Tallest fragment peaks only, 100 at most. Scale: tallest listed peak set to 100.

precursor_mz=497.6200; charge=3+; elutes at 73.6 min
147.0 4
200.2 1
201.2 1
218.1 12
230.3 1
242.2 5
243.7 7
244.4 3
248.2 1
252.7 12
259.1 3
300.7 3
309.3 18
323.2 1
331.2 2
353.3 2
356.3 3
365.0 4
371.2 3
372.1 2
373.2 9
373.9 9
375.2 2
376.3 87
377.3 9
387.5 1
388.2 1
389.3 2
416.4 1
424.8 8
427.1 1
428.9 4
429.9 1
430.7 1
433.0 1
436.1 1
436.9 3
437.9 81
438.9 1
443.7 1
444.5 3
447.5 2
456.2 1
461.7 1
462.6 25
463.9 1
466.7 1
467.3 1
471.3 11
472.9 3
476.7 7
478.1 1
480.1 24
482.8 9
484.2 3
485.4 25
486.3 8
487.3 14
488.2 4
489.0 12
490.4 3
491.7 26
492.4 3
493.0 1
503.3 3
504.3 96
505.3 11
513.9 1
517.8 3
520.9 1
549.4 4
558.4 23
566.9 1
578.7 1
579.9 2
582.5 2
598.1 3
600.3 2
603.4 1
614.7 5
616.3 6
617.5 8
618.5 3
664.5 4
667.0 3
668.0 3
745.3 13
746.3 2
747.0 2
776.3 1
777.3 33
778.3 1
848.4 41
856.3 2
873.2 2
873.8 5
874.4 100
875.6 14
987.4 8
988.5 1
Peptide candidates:
1. (tmt)-DASLEELQK(tmt) - 99%
Calculated monoisotopic mass: 1489.8394 Da
Precursor mass error: -0.8 ppm
Bonds covered: 6 of 8
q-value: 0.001
Measured neutral mass: 1489.838 Da
Residues whose order the peaks leave open: D1-S3
Fragment annotation: 376.3 [y1 +K(tmt)] | 504.3 [y2 +Q] | 252.7 [y2(2+)] | 617.5 [y3 +L] | 373.9 [y4(2+) +E] | 503.3 [b3 +(tmt)-DAS] | 616.3 [b4 +L] | 745.3 [b5 +E] | 373.2 [b5(2+)] | 874.4 [b6 +E] | 437.9 [b6(2+)] | 987.4 [b7 +L] | 558.4 [b8(2+) +Q] | 487.3 [y2-17] | 549.4 [b8-18(2+)] | 485.4 [b7-18(2+) or b3-18] | 491.7 [precursor-18(3+)] | 377.3 [y1 13C] | 488.2 [y2-17 13C] | 505.3 [y2 13C] | 618.5 [y3 13C] | 746.3 [b5 13C] | 988.5 [b7 13C]

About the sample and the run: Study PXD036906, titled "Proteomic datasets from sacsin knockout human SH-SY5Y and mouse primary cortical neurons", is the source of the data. The origin of the sample is Mus musculus. Digested with trypsin. The method of fragmentation was CID. Fragments were measured at unit resolution, so match them within 0.5 m/z.